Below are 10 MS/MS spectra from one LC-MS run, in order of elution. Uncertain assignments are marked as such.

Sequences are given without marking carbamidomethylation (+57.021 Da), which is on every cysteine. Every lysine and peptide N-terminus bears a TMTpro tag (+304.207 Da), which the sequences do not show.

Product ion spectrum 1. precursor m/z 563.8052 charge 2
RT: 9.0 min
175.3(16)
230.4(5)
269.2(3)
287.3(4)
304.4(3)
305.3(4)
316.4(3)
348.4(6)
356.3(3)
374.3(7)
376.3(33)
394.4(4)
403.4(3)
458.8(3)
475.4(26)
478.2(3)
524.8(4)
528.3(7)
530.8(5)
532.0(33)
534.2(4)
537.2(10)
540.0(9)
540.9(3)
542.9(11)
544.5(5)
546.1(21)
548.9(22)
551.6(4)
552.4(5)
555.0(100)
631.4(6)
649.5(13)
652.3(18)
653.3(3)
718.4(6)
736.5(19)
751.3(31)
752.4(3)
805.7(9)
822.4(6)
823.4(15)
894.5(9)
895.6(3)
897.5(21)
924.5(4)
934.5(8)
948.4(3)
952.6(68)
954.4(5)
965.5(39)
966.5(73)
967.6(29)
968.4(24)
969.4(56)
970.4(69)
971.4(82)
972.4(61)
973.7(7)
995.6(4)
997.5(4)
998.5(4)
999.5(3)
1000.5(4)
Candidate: AVSSSSER, 99%
Chemical formula: C39[13C]7H80N12[15N]2O18
Peak assignments: 555.0 [p-H2O++], 952.6 [b7], 376.3 [b1], 751.3 [y7], 475.4 [b2], 736.5 [b5], 652.3 [y6], 175.3 [y1], 823.4 [b6], 649.5 [b4], 805.7 [b6-H2O], 934.5 [b7-H2O], 374.3 [y3-NH3], 718.4 [b5-H2O], 631.4 [b4-H2O], 348.4 [a1], 544.5 [b3-H2O], 924.5 [a7], 752.4 [y7 M+1], 478.2 [y4], 653.3 [y6 M+1]

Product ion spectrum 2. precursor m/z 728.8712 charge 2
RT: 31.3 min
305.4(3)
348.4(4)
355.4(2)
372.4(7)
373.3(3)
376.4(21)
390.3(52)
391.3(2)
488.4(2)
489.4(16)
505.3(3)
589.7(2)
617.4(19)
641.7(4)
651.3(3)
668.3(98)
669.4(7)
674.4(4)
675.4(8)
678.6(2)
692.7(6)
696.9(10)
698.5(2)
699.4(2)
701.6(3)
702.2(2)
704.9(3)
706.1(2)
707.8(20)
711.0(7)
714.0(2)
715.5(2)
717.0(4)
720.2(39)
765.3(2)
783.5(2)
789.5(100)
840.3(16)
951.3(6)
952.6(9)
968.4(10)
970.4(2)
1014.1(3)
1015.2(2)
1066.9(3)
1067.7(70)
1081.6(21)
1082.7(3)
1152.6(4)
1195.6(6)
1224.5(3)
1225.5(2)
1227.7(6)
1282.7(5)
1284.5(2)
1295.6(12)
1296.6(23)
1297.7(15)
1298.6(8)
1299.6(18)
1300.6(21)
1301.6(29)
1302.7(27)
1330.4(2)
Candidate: ALQGDYDQSR, 99%
Chemical formula: C55[13C]7H98N16[15N]2O22
Peak assignments: 789.5 [b5], 668.3 [y5], 1067.7 [b7], 390.3 [y3], 720.2 [p-H2O++], 376.4 [b1], 1081.6 [y9], 617.4 [b3], 489.4 [b2], 840.3 [y7], 968.4 [y8], 952.6 [b6], 372.4 [y3-H2O], 669.4 [y5 M+1], 1195.6 [b8], 951.3 [y8-NH3], 1282.7 [b9], 674.4 [b4], 348.4 [a1], 1082.7 [y9 M+1], 651.3 [y5-NH3], 505.3 [y4], 391.3 [y3 M+1]

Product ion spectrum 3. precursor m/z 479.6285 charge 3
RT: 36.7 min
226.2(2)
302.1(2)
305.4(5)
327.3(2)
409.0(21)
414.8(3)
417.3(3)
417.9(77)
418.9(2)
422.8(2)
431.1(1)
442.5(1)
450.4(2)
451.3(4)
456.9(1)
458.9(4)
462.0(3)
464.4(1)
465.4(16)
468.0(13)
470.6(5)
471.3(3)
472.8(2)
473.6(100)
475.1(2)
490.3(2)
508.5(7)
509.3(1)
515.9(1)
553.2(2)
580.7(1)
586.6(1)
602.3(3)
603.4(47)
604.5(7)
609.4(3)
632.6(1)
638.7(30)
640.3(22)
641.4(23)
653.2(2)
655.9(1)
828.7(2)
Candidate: NAIPQTGK, 99%
Chemical formula: C51[13C]14H111N13[15N]4O18
Peak assignments: 473.6 [p-H2O+++], 417.9 [y5++], 603.4 [b3], 409.0 [y5-H2O++], 465.4 [b6++ or y6-H2O++], 604.5 [b3 M+1], 508.5 [y2], 305.4 [y3++], 451.3 [y1], 609.4 [y3], 414.8 [b5++], 226.2 [y1++], 509.3 [y2 M+1]

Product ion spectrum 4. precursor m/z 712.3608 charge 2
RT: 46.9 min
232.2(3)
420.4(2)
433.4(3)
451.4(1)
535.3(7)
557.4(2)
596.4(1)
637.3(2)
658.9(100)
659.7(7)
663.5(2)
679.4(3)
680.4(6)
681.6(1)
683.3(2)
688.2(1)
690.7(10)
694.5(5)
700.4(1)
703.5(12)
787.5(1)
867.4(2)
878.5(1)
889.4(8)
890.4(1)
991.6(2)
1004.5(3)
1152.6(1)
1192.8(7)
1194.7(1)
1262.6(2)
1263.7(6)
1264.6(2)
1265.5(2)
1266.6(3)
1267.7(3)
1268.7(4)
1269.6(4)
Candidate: DDGVSWSTPR, 90%
Chemical formula: C55[13C]7H95N15[15N]2O21
Peak assignments: 703.5 [p-H2O++], 889.4 [y8], 535.3 [b2], 1004.5 [y9], 420.4 [b1], 890.4 [y8 M+1], 1152.6 [b8]

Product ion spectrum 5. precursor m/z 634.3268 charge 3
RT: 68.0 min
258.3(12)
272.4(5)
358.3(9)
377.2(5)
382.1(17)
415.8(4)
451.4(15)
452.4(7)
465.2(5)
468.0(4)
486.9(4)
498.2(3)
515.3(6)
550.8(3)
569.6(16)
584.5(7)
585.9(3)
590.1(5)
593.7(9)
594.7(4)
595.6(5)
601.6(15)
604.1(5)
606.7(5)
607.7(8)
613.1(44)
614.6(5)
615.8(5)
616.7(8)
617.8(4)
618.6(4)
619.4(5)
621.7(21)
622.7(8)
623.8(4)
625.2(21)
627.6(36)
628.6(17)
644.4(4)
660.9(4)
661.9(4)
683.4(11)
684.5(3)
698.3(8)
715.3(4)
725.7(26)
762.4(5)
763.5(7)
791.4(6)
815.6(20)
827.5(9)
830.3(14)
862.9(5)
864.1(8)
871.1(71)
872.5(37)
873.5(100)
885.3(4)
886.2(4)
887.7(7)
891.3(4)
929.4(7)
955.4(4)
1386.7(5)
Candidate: FCAFVQEAESRPR, 99%
Chemical formula: C77[13C]7H130N22[15N]2O24S
Peak assignments: 725.7 [y12++], 815.6 [b11++], 830.3 [b4], 258.3 [y4++], 683.4 [b3], 593.7 [b7++], 358.3 [y6++], 827.5 [y7-NH3], 864.1 [b12++], 584.5 [a2], 929.4 [b5], 515.3 [y4], 1386.7 [b9], 486.9 [y8++], 715.3 [y6], 644.4 [y5], 498.2 [y4-NH3], 684.5 [b3 M+1]

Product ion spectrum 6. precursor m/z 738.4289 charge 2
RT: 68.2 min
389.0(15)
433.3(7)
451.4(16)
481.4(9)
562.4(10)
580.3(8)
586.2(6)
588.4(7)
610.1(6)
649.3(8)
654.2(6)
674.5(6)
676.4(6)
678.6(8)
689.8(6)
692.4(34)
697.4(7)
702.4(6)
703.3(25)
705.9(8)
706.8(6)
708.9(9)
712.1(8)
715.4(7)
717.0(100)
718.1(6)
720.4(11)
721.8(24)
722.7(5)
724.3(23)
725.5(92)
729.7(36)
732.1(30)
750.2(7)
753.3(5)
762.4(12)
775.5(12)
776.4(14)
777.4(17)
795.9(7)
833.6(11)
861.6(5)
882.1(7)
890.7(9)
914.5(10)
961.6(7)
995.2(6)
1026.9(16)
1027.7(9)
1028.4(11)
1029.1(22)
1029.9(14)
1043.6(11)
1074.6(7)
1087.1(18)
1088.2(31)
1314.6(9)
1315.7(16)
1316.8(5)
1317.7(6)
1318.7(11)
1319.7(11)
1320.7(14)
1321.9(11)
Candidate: QESLQAILNR, 90%
Chemical formula: C57[13C]7H111N17[15N]2O20
Peak assignments: 729.7 [p-H2O++], 762.4 [b4], 1043.6 [y9], 914.5 [y8], 562.4 [b2], 890.7 [b5], 649.3 [b3], 961.6 [b6], 697.4 [y6-NH3], 433.3 [b1], 1074.6 [b7], 586.2 [y5]

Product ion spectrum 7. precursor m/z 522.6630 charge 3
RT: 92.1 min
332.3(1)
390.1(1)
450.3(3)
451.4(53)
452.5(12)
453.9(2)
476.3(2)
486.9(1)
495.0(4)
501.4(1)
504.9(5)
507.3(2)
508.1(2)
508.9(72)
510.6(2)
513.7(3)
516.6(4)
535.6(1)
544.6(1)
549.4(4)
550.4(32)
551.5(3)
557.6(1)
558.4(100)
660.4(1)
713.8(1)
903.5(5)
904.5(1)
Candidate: EILQDLVK, 99%
Chemical formula: C59[13C]14H126N12[15N]4O20
Peak assignments: 558.4 [b7++], 508.9 [b6++], 451.4 [y1], 550.4 [y2], 903.5 [b5], 549.4 [b7-H2O++], 516.6 [p-H2O+++], 551.5 [y2 M+1], 904.5 [b5 M+1]

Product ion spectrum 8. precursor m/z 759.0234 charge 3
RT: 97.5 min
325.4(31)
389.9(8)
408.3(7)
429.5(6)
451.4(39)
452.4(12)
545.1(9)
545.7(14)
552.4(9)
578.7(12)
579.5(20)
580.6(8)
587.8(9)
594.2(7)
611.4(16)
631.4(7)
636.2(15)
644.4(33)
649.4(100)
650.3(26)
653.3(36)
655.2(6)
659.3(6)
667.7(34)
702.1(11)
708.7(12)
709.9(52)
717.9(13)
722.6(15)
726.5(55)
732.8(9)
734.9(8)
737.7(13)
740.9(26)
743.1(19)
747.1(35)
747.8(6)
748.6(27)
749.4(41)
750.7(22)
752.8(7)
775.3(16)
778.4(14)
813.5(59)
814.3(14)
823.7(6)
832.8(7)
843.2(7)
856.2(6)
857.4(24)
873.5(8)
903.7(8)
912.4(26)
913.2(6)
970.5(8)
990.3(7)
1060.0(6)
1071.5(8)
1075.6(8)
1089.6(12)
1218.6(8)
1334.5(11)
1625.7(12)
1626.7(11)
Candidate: MACGAEFSM[Oxidation]IMDCK, 70%; or M[Oxidation]ACGAEFSMIMDCK, 25%
Peak assignments for the first candidate: 649.4 [b3-H2O], 726.5 [y3], 709.9 [b10++], 451.4 [y1], 653.3 [b9++], 644.4 [b9-H2O++], 740.9 [y9++], 650.3 [b3-H2O M+1], 857.4 [y4], 775.3 [b11++], 611.4 [y2], 778.4 [b5-NH3], 452.4 [y1 M+1], 1071.5 [b7], 970.5 [y5], 832.8 [b12++], 408.3 [a1], 429.5 [y4++]

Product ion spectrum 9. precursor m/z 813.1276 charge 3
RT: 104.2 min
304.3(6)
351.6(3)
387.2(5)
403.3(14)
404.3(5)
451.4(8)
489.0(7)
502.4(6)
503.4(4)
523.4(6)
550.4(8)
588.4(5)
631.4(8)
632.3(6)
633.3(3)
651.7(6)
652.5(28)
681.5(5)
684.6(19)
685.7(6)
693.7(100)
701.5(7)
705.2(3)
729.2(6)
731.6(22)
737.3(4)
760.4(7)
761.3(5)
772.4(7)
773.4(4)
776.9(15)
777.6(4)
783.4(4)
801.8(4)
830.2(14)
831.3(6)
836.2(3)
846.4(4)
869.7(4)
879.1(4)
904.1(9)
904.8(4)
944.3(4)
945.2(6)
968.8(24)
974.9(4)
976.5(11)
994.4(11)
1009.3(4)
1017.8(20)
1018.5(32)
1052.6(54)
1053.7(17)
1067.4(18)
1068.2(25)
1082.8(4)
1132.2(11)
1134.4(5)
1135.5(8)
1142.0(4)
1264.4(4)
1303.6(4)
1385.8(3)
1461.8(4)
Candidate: AEISEFAPPNTPVVMVK, 90%
Chemical formula: C99[13C]14H183N21[15N]4O31S
Peak assignments: 693.7 [y10++], 1052.6 [b7], 731.6 [b11++], 684.6 [y10-H2O++], 1053.7 [b7 M+1], 994.4 [b16++], 976.5 [y6], 451.4 [y1], 550.4 [y2], 489.0 [y6++], 729.2 [y11++], 681.5 [y3], 1461.8 [b11], 879.1 [b14++], 1385.8 [y10]

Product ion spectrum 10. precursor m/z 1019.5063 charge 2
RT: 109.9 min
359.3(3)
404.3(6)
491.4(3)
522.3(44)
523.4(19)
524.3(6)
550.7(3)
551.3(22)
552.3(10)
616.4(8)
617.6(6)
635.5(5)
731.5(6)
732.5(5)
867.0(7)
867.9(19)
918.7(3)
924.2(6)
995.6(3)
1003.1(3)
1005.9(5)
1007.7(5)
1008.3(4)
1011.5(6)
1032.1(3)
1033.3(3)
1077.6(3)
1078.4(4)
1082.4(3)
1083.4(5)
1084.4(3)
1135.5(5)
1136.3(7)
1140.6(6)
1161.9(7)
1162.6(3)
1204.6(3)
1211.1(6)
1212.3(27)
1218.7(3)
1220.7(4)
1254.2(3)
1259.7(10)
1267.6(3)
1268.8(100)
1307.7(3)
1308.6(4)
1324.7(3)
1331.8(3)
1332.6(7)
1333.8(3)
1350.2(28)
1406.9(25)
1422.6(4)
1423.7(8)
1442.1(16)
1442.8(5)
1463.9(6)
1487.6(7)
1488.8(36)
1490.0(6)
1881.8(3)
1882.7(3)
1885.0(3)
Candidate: MDPMNIWDDIITNR, 90%
Chemical formula: C82[13C]7H141N21[15N]2O27S2
Peak assignments: 551.3 [b2], 1259.7 [y10], 552.3 [b2 M+1], 616.4 [y5], 731.5 [y6], 1422.6 [b9], 1307.7 [b8]

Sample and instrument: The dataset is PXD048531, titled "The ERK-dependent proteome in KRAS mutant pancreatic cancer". Material from Homo sapiens was analysed. Sample conditions: material: cultured cells; health: pancreatic ductal adenocarcinoma (KRAS mutant); extract: total peptides (global proteome); multiplexed conditions: SCH772984 1 uM vs vehicle (DMSO), 1 h and 24 h; fraction: 8. The peptides result from digestion with trypsin. Peptides were fragmented with CID and the spectra were recorded on Orbitrap Fusion Lumos. Low-resolution MS/MS; allow 0.5 m/z on fragment masses.